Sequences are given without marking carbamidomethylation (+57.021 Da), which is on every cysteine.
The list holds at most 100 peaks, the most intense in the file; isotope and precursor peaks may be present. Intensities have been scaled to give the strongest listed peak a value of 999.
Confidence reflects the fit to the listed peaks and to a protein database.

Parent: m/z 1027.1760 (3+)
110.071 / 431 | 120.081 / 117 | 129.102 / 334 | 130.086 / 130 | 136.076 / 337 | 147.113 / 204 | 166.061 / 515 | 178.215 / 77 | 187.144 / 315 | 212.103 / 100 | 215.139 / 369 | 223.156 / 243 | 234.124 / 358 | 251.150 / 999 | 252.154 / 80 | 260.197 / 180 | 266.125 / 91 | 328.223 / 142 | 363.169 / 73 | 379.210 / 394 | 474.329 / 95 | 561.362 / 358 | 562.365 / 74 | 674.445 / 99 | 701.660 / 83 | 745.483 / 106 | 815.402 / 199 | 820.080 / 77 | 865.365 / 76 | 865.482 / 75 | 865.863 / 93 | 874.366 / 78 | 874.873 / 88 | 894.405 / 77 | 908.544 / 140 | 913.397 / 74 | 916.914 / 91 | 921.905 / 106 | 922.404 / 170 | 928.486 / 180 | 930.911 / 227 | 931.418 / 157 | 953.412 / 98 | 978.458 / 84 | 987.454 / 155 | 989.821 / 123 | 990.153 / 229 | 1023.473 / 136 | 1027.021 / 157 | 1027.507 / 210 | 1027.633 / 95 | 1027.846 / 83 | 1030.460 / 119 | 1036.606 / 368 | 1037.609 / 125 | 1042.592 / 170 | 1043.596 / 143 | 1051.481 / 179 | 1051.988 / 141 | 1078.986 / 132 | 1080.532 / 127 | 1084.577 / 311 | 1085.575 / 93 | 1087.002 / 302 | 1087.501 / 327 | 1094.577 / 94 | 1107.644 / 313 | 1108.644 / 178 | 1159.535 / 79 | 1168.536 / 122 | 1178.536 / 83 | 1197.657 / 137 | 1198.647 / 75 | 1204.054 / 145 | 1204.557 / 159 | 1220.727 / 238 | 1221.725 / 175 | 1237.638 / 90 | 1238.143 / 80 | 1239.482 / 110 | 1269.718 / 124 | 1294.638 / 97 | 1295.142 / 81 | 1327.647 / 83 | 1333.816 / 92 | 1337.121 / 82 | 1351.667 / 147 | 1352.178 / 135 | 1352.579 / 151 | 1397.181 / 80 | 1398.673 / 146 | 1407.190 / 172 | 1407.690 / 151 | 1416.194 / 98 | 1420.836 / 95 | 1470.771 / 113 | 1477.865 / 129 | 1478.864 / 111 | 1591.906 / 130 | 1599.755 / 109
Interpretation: IHQNNGLDTENNHN[Deamidated]GSLLAGAYAISTLIK
Conf.: long shot
Could also be: IHQNNGLDTEN[Deamidated]NHNGSLLAGAYAISTLIK, long shot; IHQN[Deamidated]NGLDTENNHNGSLLAGAYAISTLIK, long shot; IHQNN[Deamidated]GLDTENNHNGSLLAGAYAISTLIK, long shot
Positional isomers that this scan does not fully resolve.
Annotation, taking the likeliest candidate: 110.071 immonium H, 129.102 y1-H2O, 130.086 y1-NH3, 136.076 immonium Y, 147.113 y1, 187.144 y3++, 223.156 a2, 251.150 b2, 252.154 b2 13C, 260.197 y2, 328.223 internal TLI, 363.169 internal AGAY, 379.210 b3, 474.329 y4, 561.362 y5, 562.365 y5 13C, 674.445 y6, 745.483 y7, 865.365 b16-NH3++, 865.482 y17++, 865.863 b16-NH3++ 13C, 908.544 y8, 921.905 b17-NH3++, 922.404 b17-NH3++ 13C, 1036.606 y10, 1037.609 y10 13C, 1094.577 y21++, 1107.644 y11, 1108.644 y11 13C, 1159.535 b22-NH3++, 1220.727 y12, 1221.725 y12 13C, 1333.816 y13, 1420.836 y14, 1477.865 y15, 1478.864 y15 13C

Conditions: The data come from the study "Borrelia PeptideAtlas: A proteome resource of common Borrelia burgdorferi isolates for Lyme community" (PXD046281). Sample: Borreliella burgdorferi.